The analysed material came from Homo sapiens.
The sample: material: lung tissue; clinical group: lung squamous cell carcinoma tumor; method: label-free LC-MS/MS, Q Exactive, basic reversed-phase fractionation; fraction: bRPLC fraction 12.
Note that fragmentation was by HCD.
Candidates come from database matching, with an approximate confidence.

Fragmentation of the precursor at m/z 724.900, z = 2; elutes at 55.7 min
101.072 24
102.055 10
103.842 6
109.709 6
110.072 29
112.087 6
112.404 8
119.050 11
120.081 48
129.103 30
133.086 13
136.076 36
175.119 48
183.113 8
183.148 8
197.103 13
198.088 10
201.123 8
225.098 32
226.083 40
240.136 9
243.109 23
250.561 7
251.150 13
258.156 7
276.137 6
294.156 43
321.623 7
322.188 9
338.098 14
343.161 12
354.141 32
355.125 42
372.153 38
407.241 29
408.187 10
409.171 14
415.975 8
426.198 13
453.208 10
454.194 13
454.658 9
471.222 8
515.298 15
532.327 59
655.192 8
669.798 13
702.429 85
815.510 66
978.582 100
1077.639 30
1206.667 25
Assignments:
mz,ion
101.072,a1
102.055,imm. E
112.087,imm. R-NH3
120.081,imm. F
136.076,imm. Y
175.119,y1
225.098,b2-H2O
226.083,b2-NH3
243.109,b2
322.188,y2
343.161,internal-NEV
354.141,b3-H2O
355.125,b3-NH3
372.153,b3
453.208,b4-H2O
454.194,b4-NH3
471.222,b4
515.298,y4-NH3
532.327,y4
702.429,y6
815.510,y7
978.582,y8
1077.639,y9
1206.667,y10
Rank 1: QNEVYLGLPIFR 99%
Explained intensity: 69%; From protein: Splicing factor YJU2 (YJU2, Q9BW85); Location: 64-75; Species: Homo sapiens; Neutral mass: 1447.785 Da